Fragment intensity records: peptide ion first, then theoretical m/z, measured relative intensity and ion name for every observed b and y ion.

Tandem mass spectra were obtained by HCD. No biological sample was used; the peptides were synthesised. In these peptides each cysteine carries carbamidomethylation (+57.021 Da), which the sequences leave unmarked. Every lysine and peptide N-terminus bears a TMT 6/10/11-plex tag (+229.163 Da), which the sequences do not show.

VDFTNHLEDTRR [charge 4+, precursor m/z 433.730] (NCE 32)
175.119 0.12 y1
216.638 1.00 y3 2+
274.151 0.02 y4 2+
309.498 0.03 y7 3+
329.239 0.04 b1
338.672 0.03 y5 2+
395.214 0.14 y6 2+
432.268 0.02 y3
444.266 0.30 b2
463.744 0.15 y7 2+
472.245 0.10 b6 2+
520.765 0.11 y8 2+
528.787 0.02 b7 2+
571.289 0.05 y9 2+
591.334 0.12 b3
593.309 0.03 b8 2+
650.822 0.11 b9 2+
692.382 0.06 b4
702.337 0.02 y11 2+
789.421 0.02 y6
806.425 0.18 b5
943.484 0.01 b6

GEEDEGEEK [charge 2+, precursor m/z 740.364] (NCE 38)
287.192 0.13 b1
376.276 0.54 y1
416.234 0.22 b2
505.318 0.22 y2
545.277 0.19 b3
660.304 1.00 b4
691.382 0.27 y4
789.346 0.19 b5
820.425 0.42 y5
846.368 0.10 b6
935.452 0.17 y6
975.410 0.18 b7
1064.495 0.13 y7
1104.453 0.10 b8

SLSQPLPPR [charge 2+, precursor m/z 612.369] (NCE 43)
175.119 0.30 y1
272.172 0.06 y2
317.202 0.09 b1
369.224 0.25 y3
482.309 0.02 y4
517.318 0.42 b3
579.361 0.21 y5
645.377 1.00 b4
707.420 0.05 y6
742.430 0.09 b5
855.514 0.16 b6
907.536 0.09 y8

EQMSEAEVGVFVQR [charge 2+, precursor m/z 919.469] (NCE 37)
175.119 0.83 y1
303.178 0.14 y2
359.213 1.00 b1
402.246 0.23 y3
487.271 0.80 b2
549.314 0.17 y4
610.817 0.02 y11 2+
618.312 0.39 b3
648.383 0.09 y5
705.344 0.21 b4
705.404 0.19 y6
804.473 0.55 y7
834.386 0.68 b5
905.424 0.48 b6
933.515 0.24 y8
1004.552 0.47 y9
1034.466 0.88 b7
1133.535 0.31 b8
1190.556 0.64 b9
1220.627 0.45 y11
1289.625 0.23 b10
1351.667 0.32 y12
1436.693 0.10 b11
1479.726 0.28 y13
1535.761 0.03 b12

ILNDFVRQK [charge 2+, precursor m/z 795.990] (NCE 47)
343.254 1.00 b1
376.276 0.49 y1
453.790 0.06 y5 2+
456.338 0.31 b2
504.334 0.30 y2
570.381 0.15 b3
660.435 0.06 y3
685.408 0.85 b4
759.504 0.07 y4
832.477 0.24 b5
906.572 0.32 y5
931.545 0.11 b6
1021.599 0.05 y6
1248.726 0.06 y8

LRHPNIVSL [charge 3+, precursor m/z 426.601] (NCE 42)
110.071 0.13 imm H
132.102 0.23 y1
219.134 0.13 y2
250.181 0.03 b2 2+
318.711 0.10 b3 2+
343.254 0.03 b1
367.237 0.06 b4 2+
424.259 1.00 b5 2+
480.801 0.08 b6 2+
499.355 0.10 b2
530.335 0.02 b7 2+
636.414 0.03 b3
847.510 0.07 b5
960.594 0.01 b6

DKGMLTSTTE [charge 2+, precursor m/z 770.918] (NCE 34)
148.060 0.22 y1
249.108 0.52 y2
345.197 0.53 b1
350.156 0.04 y3
437.188 0.02 y4
502.304 0.95 b5 2+
552.828 1.00 b6 2+
596.344 0.89 b7 2+
646.868 0.46 b8 2+
697.392 0.22 b9 2+
702.455 0.05 b2
759.477 0.09 b3
890.517 0.21 b4
1003.601 0.17 b5
1104.649 0.08 b6
1191.681 0.06 b7
1196.639 0.08 y9
1292.728 0.03 b8